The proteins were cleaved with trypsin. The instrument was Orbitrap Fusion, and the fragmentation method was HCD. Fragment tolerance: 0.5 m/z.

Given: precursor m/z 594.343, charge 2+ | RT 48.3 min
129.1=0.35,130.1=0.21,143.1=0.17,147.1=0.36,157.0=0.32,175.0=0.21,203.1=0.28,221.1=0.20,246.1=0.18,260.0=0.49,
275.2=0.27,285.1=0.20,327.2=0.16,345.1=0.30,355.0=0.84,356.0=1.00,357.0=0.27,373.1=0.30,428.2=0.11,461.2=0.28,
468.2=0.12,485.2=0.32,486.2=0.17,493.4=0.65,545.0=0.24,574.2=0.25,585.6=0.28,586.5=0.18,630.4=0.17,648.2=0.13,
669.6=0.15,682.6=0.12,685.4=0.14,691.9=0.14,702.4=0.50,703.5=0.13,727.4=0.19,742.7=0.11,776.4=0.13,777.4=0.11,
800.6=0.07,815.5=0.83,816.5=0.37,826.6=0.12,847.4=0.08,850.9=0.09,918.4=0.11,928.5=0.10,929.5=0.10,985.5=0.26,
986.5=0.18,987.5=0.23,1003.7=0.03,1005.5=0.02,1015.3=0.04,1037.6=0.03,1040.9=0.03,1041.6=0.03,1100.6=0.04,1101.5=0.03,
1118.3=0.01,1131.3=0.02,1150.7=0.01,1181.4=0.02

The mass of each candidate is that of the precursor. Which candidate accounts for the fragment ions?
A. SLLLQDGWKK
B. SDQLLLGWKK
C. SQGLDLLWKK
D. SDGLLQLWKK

D, SDGLLQLWKK. Matching the b and y ions to the spectrum gives 7 for A, 10 for B, 7 for C and 16 for D.

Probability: 99%
Peak assignments:
* 129.1 = y1-H2O
* 147.1 = y1
* 175.0 = a2
* 203.1 = b2
* 260.0 = b3
* 275.2 = y2
* 345.1 = a4
* 355.0 = b4-H2O
* 373.1 = b4
* 461.2 = y3
* 468.2 = b5-H2O
* 493.4 = y8^2+
* 574.2 = y4
* 585.6 = parent-H2O^2+
* 685.4 = y5-NH3
* 702.4 = y5
* 703.5 = y5 isotope
* 727.4 = b7
* 815.5 = y6
* 816.5 = y6 isotope
* 928.5 = y7
* 985.5 = y8
* 986.5 = y8 isotope
* 1100.6 = y9
* 1101.5 = y9 isotope